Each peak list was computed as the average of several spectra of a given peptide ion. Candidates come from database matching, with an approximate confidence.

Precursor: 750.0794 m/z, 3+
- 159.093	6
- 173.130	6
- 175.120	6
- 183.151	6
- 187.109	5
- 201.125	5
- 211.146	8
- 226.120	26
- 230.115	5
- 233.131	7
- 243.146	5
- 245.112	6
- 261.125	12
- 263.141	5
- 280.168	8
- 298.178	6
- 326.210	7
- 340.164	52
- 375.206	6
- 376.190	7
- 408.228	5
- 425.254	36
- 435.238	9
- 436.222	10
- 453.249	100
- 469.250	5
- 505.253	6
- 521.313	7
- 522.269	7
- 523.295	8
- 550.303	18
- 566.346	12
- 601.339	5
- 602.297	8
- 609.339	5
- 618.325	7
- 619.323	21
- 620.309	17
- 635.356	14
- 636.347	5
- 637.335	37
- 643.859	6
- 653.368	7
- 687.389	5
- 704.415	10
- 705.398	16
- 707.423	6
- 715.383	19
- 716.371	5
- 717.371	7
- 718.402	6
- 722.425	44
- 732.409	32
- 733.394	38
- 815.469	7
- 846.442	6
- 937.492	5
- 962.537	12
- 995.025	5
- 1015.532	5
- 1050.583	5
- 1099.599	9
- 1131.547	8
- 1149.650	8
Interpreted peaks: y(7) (815.469); y(8) (962.537); y(9) (1099.599); y(9)^2 (550.303); b(8) (937.492); b(8)^2 (469.250); b(9) (1050.583); b(10) (1149.650); b(11)^2 (643.859); b(17)^2 (995.025)
Candidate peptides:
* KRFTGAEFIVHFLEQQGIK - probable
Mods: none | Elemental formula: C105H162N28O27

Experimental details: The sample material stems from Escherichia coli. Fragmentation method: HCD.